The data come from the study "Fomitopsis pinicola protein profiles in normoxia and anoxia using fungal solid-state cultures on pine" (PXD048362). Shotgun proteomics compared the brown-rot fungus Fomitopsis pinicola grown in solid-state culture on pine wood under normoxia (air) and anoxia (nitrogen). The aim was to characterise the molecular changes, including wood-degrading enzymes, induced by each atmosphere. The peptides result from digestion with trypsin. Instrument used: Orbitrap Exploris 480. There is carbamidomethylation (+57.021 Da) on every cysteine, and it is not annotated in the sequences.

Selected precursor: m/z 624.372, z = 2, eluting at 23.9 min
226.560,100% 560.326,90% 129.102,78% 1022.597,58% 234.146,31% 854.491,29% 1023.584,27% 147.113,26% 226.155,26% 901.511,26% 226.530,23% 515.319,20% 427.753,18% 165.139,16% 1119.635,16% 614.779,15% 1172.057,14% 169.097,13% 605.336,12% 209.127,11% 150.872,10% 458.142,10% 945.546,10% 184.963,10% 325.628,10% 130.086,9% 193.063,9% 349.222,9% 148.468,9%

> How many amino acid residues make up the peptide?
12 residues in total.

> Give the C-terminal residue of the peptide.
K (lysine).

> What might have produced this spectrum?
1. KPPAPIEPAISK (prob. 99%)

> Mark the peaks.
* 147.113 = y1+
* 234.146 = y2+
* 515.319 = y5+
* 854.491 = y8+
* 427.753 = y8++
* 1022.597 = y10+
* 1119.635 = y11+
* 560.326 = y11++
* 226.155 = b2+
* 901.511 = b9+
* 129.102 = y1-H2O+
* 130.086 = y1-NH3+
* 209.127 = b2-NH3+
* 169.097 = internal PA

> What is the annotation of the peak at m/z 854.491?
Assignment for m/z 854.491: y8+, i.e. the last 8 residues (PIEPAISK), charge 1+.

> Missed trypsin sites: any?
No.